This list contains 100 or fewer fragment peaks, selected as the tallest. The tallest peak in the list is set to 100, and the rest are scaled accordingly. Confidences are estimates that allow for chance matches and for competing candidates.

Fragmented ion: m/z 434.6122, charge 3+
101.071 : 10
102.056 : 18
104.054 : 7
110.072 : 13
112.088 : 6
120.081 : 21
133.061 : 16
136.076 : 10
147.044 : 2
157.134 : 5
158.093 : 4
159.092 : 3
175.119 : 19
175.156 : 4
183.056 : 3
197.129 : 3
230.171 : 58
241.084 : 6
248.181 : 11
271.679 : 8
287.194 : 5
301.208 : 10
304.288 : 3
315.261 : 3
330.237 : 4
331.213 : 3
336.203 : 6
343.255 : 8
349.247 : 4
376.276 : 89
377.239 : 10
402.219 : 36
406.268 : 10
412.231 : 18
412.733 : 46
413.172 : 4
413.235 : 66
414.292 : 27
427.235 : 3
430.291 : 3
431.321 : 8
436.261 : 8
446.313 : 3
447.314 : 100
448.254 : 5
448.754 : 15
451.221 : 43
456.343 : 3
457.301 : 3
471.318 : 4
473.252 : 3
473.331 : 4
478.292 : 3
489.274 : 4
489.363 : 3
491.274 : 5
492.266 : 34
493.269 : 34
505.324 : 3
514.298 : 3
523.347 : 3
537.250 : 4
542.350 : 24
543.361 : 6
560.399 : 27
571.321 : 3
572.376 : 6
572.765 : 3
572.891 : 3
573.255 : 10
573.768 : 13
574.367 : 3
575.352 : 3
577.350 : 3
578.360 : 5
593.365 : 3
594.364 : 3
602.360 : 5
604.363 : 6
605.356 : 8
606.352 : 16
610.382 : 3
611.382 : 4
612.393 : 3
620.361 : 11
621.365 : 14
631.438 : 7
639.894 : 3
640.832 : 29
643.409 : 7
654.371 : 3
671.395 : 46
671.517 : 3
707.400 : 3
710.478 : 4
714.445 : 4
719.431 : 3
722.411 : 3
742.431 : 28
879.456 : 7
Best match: [TMT6plex]-AIQEALAK[TMT6plex] - confident
Modified residues: a TMT 6/10/11-plex tag on the N-terminus and a TMT 6/10/11-plex tag on K8
Chemical formula: C53[13C]8H106N12[15N]2O16
Theoretical neutral mass: 1300.8120 Da
Mass error: +2.1 ppm
Share of listed intensity explained: 38%
Backbone bonds with an ion: 7 of 7
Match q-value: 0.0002
Order not fixed by the main ion series: none
Matched peaks: 101.071 immonium Q; 102.056 immonium E; 230.171 whole tag; 301.208 b1; 376.276 y1; 414.292 b2; 430.291 y2-NH3; 436.261 y6-NH3 2+; 447.314 y2; 542.350 b3; 560.399 y3; 631.438 y4; 654.371 b4-NH3; 671.395 b4; 742.431 b5

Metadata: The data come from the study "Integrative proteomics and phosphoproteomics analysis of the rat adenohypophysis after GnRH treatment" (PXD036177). Organism(s): Rattus norvegicus. Recorded for this sample: material: adenohypophysis; multiplexed conditions: negative control and GnRH (gonadorelin) treated. Digested with trypsin. Fragment spectra were generated by HCD and measured on Q Exactive HF.